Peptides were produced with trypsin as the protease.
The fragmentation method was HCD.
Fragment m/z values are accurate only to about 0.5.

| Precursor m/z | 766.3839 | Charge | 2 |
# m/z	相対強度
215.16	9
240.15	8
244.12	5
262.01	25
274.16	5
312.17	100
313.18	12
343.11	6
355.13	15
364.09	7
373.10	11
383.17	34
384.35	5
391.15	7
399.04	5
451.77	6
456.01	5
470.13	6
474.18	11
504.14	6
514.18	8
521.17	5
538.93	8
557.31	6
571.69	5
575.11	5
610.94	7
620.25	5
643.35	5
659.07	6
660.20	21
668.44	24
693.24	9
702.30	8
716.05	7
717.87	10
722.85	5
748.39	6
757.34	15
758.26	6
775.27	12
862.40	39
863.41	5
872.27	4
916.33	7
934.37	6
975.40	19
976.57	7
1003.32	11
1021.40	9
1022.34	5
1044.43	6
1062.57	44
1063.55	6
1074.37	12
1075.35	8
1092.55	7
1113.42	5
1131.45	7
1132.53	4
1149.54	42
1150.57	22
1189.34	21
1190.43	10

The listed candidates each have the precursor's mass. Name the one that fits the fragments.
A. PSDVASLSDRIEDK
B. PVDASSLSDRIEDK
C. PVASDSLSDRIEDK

B, that is, PVDASSLSDRIEDK. Matches (b and y ions) = 16 for A, 21 for B and 17 for C.

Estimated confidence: confident
What each peak is:
244.12: y2-H2O+
262.01: y2+
312.17: b3+
355.13: a4+
373.10: y3-H2O+
383.17: b4+
384.35: b4+ M+1
391.15: y3+
470.13: b5+
504.14: y4+
557.31: b6+
610.94: y11++
643.35: y5-NH3+
660.20: y5+
668.44: y12++
693.24: b13++
717.87: y13++
775.27: y6+
862.40: y7+
863.41: y7+ M+1
872.27: b9+
975.40: y8+
976.57: y8+ M+1
1044.43: y9-H2O+
1062.57: y9+
1063.55: y9+ M+1
1131.45: y10-H2O+
1149.54: y10+
1150.57: y10+ M+1